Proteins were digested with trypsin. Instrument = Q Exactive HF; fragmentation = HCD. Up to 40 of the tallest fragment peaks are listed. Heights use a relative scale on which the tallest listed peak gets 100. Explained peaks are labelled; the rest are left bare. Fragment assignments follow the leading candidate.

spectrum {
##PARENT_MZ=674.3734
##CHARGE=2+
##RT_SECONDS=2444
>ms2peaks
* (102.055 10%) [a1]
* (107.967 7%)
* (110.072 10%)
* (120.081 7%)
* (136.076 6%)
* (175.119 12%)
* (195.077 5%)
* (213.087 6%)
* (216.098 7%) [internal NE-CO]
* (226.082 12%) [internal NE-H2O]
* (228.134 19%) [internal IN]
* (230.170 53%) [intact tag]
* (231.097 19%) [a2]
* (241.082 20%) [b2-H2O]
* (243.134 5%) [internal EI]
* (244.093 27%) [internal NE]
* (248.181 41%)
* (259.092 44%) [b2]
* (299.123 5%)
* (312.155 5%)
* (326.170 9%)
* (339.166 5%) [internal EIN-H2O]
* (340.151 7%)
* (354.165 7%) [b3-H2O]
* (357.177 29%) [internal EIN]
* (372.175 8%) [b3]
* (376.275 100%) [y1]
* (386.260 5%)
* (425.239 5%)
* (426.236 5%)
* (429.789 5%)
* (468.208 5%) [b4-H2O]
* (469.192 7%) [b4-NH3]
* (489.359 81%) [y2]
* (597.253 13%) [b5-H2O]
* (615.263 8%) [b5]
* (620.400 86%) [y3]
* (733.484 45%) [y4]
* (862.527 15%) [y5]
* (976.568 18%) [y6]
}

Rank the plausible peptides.
EEINELMIK[+229.1629] 0.99

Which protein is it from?
Selenoprotein M (Selenom, G4WAW9), residues 93 to 101.

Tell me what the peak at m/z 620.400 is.
m/z 620.400 is assigned as y3, that is, the last 3 residues (MIK), charge 1+.

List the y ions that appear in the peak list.
y1, y2, y3, y4, y5 and y6.